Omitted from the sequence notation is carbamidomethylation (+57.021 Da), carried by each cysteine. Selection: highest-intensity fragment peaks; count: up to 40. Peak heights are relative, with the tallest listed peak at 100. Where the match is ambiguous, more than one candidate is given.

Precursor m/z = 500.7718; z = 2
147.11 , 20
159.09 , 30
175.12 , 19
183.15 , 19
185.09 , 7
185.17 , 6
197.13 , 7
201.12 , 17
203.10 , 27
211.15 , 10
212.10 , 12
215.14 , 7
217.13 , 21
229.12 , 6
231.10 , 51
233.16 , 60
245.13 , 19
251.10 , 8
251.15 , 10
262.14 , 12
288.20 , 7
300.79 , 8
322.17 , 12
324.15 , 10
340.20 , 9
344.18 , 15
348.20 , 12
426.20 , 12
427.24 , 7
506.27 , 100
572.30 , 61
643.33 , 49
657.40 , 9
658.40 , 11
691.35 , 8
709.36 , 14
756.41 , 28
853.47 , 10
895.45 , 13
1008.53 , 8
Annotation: 175.12: y(1), 506.27: y(4), 643.33: y(5), 322.17: y(5)^2, 756.41: y(6), 853.47: y(7), 427.24: y(7)^2, 245.13: b(2), 340.20: b(3)-18, 217.13: a(2), 348.20: int(PIH)
First choice: FPIHPSFR [0.99]
Calculated mass: 999.5290 Da
Matched intensity: 37%
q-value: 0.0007
Order taken from the database: P5-F7

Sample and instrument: Source organism: Rattus norvegicus. Sample details: strain: Sprague-Dawley; material: liver; treatment: none (standard diet alone); dose: 0 mg/kg body weight; medium: standard diet; time: 12 weeks. Enzyme: trypsin. Fragmentation: HCD; instrument: Q Exactive.